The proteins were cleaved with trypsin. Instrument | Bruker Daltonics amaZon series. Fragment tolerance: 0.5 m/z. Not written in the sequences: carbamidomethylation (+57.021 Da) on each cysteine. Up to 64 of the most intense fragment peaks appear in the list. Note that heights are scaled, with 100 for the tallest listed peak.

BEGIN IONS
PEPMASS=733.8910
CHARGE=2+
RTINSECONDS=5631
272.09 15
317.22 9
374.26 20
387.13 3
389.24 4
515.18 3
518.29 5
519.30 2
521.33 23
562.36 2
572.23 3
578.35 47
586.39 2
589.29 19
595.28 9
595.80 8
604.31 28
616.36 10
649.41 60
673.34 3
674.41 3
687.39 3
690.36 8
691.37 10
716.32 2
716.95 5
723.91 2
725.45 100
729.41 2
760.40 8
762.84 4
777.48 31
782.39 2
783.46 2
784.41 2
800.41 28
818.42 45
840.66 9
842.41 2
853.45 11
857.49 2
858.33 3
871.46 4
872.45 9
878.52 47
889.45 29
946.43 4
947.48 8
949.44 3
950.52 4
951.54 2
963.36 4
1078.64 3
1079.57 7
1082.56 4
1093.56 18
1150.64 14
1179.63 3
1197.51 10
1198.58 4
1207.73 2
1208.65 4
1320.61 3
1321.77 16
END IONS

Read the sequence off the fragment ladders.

Precursor m/z = 733.8910, charge = 2+, neutral mass = 1465.767 Da.

In the y series, reading runs from the C-terminus and begins at water plus a proton (19.018):
y? 317.22: +298.20 = residues not identified by this step
y? 374.26: +57.04 = G
y? 521.33: +147.07 = F
y? 578.35: +57.02 = G
y? 649.41: +71.06 = A
y? 777.48: +128.07 = K/Q
y? 878.52: +101.04 = T
y? 949.44: +70.92 = A
y? 1078.64: +129.20 = E
Whole peptide (MH+) minus the last y ion: 388.13 = residues not identified by this step

The b ladder begins at 1.007 (a proton) and is read from the N-terminus:
b? 389.24: +388.23 = residues not identified by this step
b? 518.29: +129.05 = E
b? 589.29: +71.00 = A
b? 690.36: +101.07 = T
b? 818.42: +128.06 = K/Q
b? 889.45: +71.03 = A
b? 946.43: +56.98 = G
b? 1093.56: +147.13 = F
b? 1150.64: +57.08 = G
b? 1207.73: +57.09 = G
b? 1320.61: +112.88 = L/I
Remainder from the last b ion to MH+ minus water: 128.15 = K/Q

These steps get as far as {388.23}EAT(K/Q)AGFGGL(K/Q), leaving the gaps open. L is written for L/I.

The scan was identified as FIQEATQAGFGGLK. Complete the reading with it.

Gap 388.23 -> FIQ (388.211)
Whole peptide: calculated 1465.757 Da, measured 1465.767.

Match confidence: 0.99
Fragment matches: y3 (317.22); y4 (374.26); b3 (389.24); b4 (518.29); b4+i (519.30); y5 (521.33); b5-NH3 (572.23); y6 (578.35); b5 (589.29); y7 (649.41); b6-NH3 (673.34); b6 (690.36); y8-NH3 (760.40); y8 (777.48); b7-H2O (800.41); b7 (818.42); b8-H2O (871.46); b8-NH3 (872.45); y9 (878.52); b8 (889.45); b9 (946.43); y10 (949.44); y11 (1078.64); b10 (1093.56); b11 (1150.64); a12 (1179.63); b12 (1207.73); b13 (1320.61)